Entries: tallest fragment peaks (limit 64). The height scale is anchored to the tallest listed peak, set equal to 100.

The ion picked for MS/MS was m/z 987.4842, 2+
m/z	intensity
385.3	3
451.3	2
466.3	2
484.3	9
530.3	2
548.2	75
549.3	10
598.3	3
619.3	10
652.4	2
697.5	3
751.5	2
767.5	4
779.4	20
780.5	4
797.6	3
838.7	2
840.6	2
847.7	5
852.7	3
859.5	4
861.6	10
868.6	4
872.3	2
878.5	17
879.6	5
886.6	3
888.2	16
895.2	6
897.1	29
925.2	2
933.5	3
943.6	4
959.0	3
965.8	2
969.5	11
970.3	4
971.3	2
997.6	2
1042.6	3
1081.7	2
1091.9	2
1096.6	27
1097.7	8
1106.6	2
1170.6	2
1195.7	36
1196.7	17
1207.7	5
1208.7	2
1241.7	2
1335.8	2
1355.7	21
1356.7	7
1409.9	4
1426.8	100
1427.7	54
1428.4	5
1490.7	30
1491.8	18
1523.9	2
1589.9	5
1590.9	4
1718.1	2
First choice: NAAKVPADTEVVC[+57.0215]APPTAY
How sure: 0.99
Modified residues: carbamidomethylation on C13
Formula: C86H136N22O29S
Monoisotopic mass: 1972.9564 Da
Error: -1.3 ppm
Matched intensity: 87%
Bonds covered: 15 of 18
Protein's organism: Homo sapiens
Neutral mass: 1972.954 Da
Annotation:
b4: 385.3
y4: 451.3
b5-H2O: 466.3
b5: 484.3
y5-H2O: 530.3
y5: 548.2
y5 M+1: 549.3
y6: 619.3
b7: 652.4
b8: 767.5
y7: 779.4
y7 M+1: 780.5
a9: 840.6
y16++: 859.5
b17++: 861.6
b9: 868.6
y8: 878.5
y8 M+1: 879.6
y17++: 895.2
b18++: 897.1
a10: 969.5
b10: 997.6
b11: 1096.6
b11 M+1: 1097.7
y10: 1106.6
b12: 1195.7
b12 M+1: 1196.7
y11: 1207.7
y11 M+1: 1208.7
b13: 1355.7
b13 M+1: 1356.7
b14: 1426.8
b14 M+1: 1427.7
y14: 1490.7
y14 M+1: 1491.8
b15: 1523.9
y15: 1589.9
y15 M+1: 1590.9

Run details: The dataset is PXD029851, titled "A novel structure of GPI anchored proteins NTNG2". Sample: Homo sapiens. Sample details: strain: Expi293F; material: purified protein from PI-PLC-released cell supernatant; genotype: transient expression of HA-NTNG2; extract: HA affinity purification, in-gel chymotrypsin digest. The protease used was chymotrypsin. Acquired on LTQ Orbitrap Velos. Fragment m/z values are accurate only to about 0.5.